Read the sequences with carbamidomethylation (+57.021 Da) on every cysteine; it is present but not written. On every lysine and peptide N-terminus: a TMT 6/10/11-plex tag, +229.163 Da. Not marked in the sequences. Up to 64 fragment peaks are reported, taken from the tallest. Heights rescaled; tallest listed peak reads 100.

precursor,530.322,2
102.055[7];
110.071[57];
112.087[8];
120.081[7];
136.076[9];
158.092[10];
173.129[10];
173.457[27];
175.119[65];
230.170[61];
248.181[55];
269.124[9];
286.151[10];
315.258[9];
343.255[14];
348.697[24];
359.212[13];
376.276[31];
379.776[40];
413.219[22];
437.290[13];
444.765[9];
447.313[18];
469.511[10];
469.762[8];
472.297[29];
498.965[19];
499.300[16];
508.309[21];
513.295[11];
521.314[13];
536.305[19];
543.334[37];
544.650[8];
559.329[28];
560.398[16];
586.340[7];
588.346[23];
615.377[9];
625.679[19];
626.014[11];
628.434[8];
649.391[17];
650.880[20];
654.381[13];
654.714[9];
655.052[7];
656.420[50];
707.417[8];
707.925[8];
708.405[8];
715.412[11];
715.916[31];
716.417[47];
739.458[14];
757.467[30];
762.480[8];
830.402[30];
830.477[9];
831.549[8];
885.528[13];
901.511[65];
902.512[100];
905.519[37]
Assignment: LEALTQR
Est. probability: 60%
Alternative assignments: ELATLQR (prob. 35%)
The evidence is split between these peptides.
Neutral mass: 1058.629 Da
Fragment matches for the leading candidate:
102.055[7] [imm. E];
110.071[57] [?];
112.087[8] [imm. R-NH3];
120.081[7] [?];
136.076[9] [?];
158.092[10] [y1-NH3];
173.129[10] [?];
173.457[27] [?];
175.119[65] [y1];
230.170[61] [whole tag];
248.181[55] [?];
269.124[9] [?];
286.151[10] [y2-NH3];
315.258[9] [a1];
343.255[14] [b1];
348.697[24] [?];
359.212[13] [?];
376.276[31] [?];
379.776[40] [?];
413.219[22] [?];
437.290[13] [?];
444.765[9] [?];
447.313[18] [?];
469.511[10] [?];
469.762[8] [?];
472.297[29] [b2];
498.965[19] [?];
499.300[16] [y4-H2O];
508.309[21] [?];
513.295[11] [?];
521.314[13] [p-H2O²⁺];
536.305[19] [?];
543.334[37] [b3];
544.650[8] [?];
559.329[28] [?];
560.398[16] [?];
586.340[7] [?];
588.346[23] [y5];
615.377[9] [?];
625.679[19] [?];
626.014[11] [?];
628.434[8] [?];
649.391[17] [?];
650.880[20] [?];
654.381[13] [?];
654.714[9] [?];
655.052[7] [?];
656.420[50] [b4];
707.417[8] [?];
707.925[8] [?];
708.405[8] [?];
715.412[11] [?];
715.916[31] [?];
716.417[47] [?];
739.458[14] [b5-H2O];
757.467[30] [b5];
762.480[8] [?];
830.402[30] [?];
830.477[9] [?];
831.549[8] [?];
885.528[13] [b6];
901.511[65] [?];
902.512[100] [?];
905.519[37] [?]

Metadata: Taxon: Homo sapiens. Recorded for this sample: material: sperm from semen; clinical group: normal. Digestion was done with trypsin. Acquisition: HCD on Orbitrap Fusion.